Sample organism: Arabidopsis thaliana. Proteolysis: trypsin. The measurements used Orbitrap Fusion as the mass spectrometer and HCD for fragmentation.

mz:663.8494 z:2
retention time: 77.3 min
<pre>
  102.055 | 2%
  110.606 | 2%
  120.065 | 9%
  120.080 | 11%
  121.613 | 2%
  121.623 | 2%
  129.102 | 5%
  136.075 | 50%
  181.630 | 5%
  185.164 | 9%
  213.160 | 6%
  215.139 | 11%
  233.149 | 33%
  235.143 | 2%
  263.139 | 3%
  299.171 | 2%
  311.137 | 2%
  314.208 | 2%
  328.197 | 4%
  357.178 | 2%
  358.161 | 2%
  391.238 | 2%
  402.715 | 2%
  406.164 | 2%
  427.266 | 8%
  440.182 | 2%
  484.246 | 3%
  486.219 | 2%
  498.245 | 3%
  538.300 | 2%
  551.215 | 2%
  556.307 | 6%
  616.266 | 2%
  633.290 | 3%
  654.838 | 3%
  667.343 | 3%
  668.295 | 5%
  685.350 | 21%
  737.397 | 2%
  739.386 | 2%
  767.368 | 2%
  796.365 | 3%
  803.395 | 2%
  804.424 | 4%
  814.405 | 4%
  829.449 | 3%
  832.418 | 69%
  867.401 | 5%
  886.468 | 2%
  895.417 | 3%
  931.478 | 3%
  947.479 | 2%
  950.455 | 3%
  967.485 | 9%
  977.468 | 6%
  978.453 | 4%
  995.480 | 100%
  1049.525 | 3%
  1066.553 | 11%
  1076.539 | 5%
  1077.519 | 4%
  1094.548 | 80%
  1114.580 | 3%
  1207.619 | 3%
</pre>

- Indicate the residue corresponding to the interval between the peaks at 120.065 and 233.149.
  Gap of 113.084 observed, consistent with residue mass 113.084 for leucine or isoleucine (L/I).

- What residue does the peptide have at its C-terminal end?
  The residue is threonine (T).

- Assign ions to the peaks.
  120.07 is y1+, 233.15 is y2+, 328.20 is b3+, 427.27 is b4+, 556.31 is b5+, 685.35 is b6+, 832.42 is b7+, 995.48 is b8+, 498.25 is b8++, 1094.55 is b9+, 102.06 is y1-H2O+, 215.14 is y2-H2O+, 314.21 is y3-H2O+, 538.30 is b5-H2O+, 667.34 is b6-H2O+, 814.41 is b7-H2O+, 977.47 is b8-H2O+, 978.45 is b8-NH3+, 1076.54 is b9-H2O+, 1077.52 is b9-NH3+, 804.42 is a7+, 967.49 is a8+, 1066.55 is a9+, 654.84 is precursor-H2O++, 185.16 is internal VI-CO, 213.16 is internal VI, 235.14 is internal YV-CO, 263.14 is internal YV, 299.17 is internal AQV, 311.14 is internal FY, 357.18 is internal QVE, 358.16 is internal VEE, 440.18 is internal EFY, 486.22 is internal QVEE, 120.08 is imm(F), 136.08 is imm(Y)

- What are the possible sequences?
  {"KAQVEEFYVIT": "99%"}

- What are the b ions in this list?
  b3, b4, b5, b6, b7, b8 and b9.

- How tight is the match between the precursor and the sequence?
  From the calculated m/z, 663.8506, an error of -1.9 ppm follows.